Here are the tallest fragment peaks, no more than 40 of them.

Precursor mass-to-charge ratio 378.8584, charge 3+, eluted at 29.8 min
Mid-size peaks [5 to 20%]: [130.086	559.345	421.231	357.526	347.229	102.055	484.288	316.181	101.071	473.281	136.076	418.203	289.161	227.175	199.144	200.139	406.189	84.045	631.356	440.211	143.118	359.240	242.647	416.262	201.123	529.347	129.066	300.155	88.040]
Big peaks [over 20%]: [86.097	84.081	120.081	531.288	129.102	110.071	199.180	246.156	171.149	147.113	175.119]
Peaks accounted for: 86.097 is imm. L/I, 84.081 is imm. K-NH3, 120.081 is imm. F, 129.102 is y1-H2O+, 110.071 is imm. H, 147.113 is y1+, 130.086 is y1-NH3+, 421.231 is y7-H2O++, 357.526 is precursor-CH4SO+++, 347.229 is y3+, 102.055 is imm. E, 484.288 is y4+, 316.181 is y5++, 101.071 is internal GA-CO, 84.045 is imm. E-H2O, 631.356 is y5+, 440.211 is b5-CH4SO+, 242.647 is y4++, 201.123 is internal SL, 129.066 is internal GA, 300.155 is internal AEV
Suggested sequence: M[Oxidation]GAEVFHSLK
Chance of being right: 0.90
Monoisotopic mass: 1133.5539 Da
Precursor error: -0.5 ppm
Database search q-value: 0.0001
Measured neutral mass: 1133.553 Da
Stretches of unproven order: M1-V5, S8-L9

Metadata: Sample from Moorella thermoacetica ATCC 39073. Conditions of this sample: strain: ATCC 39073; material: spores; treatment: sporulation at 55 °C; medium: meat liver agar; extract: total spore protein extract. Digestion of the proteins employed trypsin. The spectra come from Exactive Plus, and fragmentation was by HCD.